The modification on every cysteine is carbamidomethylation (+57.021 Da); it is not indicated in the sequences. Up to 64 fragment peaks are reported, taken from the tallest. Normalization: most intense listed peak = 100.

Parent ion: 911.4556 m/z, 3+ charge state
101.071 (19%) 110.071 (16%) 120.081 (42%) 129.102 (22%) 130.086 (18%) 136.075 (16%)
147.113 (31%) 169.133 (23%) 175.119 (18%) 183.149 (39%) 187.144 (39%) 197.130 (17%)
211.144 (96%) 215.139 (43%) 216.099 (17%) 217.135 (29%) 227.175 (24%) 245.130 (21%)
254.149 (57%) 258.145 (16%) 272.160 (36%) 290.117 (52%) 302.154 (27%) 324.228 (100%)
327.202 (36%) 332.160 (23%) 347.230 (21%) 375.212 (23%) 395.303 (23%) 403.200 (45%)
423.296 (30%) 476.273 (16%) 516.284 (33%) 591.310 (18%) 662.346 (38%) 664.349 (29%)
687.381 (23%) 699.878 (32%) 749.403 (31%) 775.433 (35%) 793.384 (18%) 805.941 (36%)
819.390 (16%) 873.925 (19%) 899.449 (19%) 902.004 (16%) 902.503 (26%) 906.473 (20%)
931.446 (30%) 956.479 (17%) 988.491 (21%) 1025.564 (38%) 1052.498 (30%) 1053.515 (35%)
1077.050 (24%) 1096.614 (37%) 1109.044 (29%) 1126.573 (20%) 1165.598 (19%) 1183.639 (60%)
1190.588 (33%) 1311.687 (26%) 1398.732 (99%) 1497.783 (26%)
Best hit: ITGMLLEIDNSELLHM(ox)LESTESLK (confidence 0.90)
PTMs: oxidation on M16
Calculated mass: 2731.3660 Da
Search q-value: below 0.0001
Measured neutral mass: 2731.345 Da
Order taken from the database: I1-T2, E7-I8, N10-L14, S19-T20, S22-L23
What each peak is:
101.071 (19%)[n/a] 110.071 (16%)[Imm-H] 120.081 (42%)[n/a] 129.102 (22%)[y1-18] 130.086 (18%)[y1-17] 136.075 (16%)[n/a]
147.113 (31%)[y1] 169.133 (23%)[n/a] 175.119 (18%)[n/a] 183.149 (39%)[n/a] 187.144 (39%)[a2] 197.130 (17%)[b2-18]
211.144 (96%)[n/a] 215.139 (43%)[b2] 216.099 (17%)[n/a] 217.135 (29%)[n/a] 227.175 (24%)[n/a] 245.130 (21%)[n/a]
254.149 (57%)[b3-18] 258.145 (16%)[n/a] 272.160 (36%)[b3] 290.117 (52%)[internal TGM] 302.154 (27%)[internal GML] 324.228 (100%)[n/a]
327.202 (36%)[n/a] 332.160 (23%)[n/a] 347.230 (21%)[y3] 375.212 (23%)[n/a] 395.303 (23%)[n/a] 403.200 (45%)[b4]
423.296 (30%)[n/a] 476.273 (16%)[y4] 516.284 (33%)[b5] 591.310 (18%)[n/a] 662.346 (38%)[n/a] 664.349 (29%)[y6]
687.381 (23%)[n/a] 699.878 (32%)[y12-18(2+)] 749.403 (31%)[n/a] 775.433 (35%)[n/a] 793.384 (18%)[y7] 805.941 (36%)[n/a]
819.390 (16%)[n/a] 873.925 (19%)[y15(2+)] 899.449 (19%)[y16-64(2+)] 902.004 (16%)[n/a] 902.503 (26%)[n/a] 906.473 (20%)[y8]
931.446 (30%)[y16(2+)] 956.479 (17%)[n/a] 988.491 (21%)[n/a] 1025.564 (38%)[n/a] 1052.498 (30%)[y18(2+)] 1053.515 (35%)[y9]
1077.050 (24%)[y19-64(2+)] 1096.614 (37%)[n/a] 1109.044 (29%)[y19(2+)] 1126.573 (20%)[y10-64] 1165.598 (19%)[y20(2+)] 1183.639 (60%)[n/a]
1190.588 (33%)[y10] 1311.687 (26%)[n/a] 1398.732 (99%)[y12-18] 1497.783 (26%)[n/a]

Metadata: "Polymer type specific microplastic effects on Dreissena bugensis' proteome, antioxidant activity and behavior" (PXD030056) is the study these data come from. Species sampled: Dreissena rostriformis bugensis. Conditions of this sample: material: digestive gland. Peptides were produced with trypsin as the protease. What were the spectra measured on? Q Exactive HF-X.